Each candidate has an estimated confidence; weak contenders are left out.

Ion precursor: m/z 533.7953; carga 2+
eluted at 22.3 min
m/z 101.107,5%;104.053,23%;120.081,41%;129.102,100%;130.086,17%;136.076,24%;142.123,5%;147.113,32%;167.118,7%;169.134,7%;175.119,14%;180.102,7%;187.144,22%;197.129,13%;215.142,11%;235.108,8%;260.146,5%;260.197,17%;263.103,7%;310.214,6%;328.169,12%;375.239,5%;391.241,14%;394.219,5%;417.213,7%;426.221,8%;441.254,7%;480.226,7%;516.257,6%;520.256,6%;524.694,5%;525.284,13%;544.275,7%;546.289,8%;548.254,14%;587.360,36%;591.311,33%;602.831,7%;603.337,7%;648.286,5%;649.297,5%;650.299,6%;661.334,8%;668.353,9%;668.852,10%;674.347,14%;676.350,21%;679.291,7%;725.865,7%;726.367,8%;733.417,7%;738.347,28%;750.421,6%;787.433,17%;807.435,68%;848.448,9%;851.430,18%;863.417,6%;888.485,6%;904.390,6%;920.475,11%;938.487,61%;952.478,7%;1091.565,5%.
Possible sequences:
  KMGYPVMIK [almost certain, 99%]
Molecular formula: C49H83N11O11S2
Monoisotopic mass: 1065.5715 Da
Error: +4.3 ppm
Matched intensity: 45%
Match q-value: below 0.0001
Protein match: Biotin carboxylase (Celly_1266, F0RGR5)
Position in protein: 150-158
Precursor neutral mass: 1065.576 Da
Residues the ladder does not order: P5-V6
Fragment annotation: 101.107 [a1], 104.053 [imm. M], 129.102 [y1-H2O], 130.086 [y1-NH3], 136.076 [imm. Y], 147.113 [y1], 260.146 [b2], 260.197 [y2], 328.169 [internal PVM], 391.241 [y3], 417.213 [internal GYPV], 441.254 [internal PVMI], 480.226 [b4], 525.284 [prec-NH3^2], 587.360 [y5], 676.350 [b6], 750.421 [y6], 920.475 [b8], 938.487 [y8]

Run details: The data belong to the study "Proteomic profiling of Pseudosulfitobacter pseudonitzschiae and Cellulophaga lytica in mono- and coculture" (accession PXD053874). Species listed for the study: Cellulophaga lytica and Pseudosulfitobacter pseudonitzschiae. Protease for the digest: trypsin. Run on Orbitrap Exploris 480, fragmented with HCD.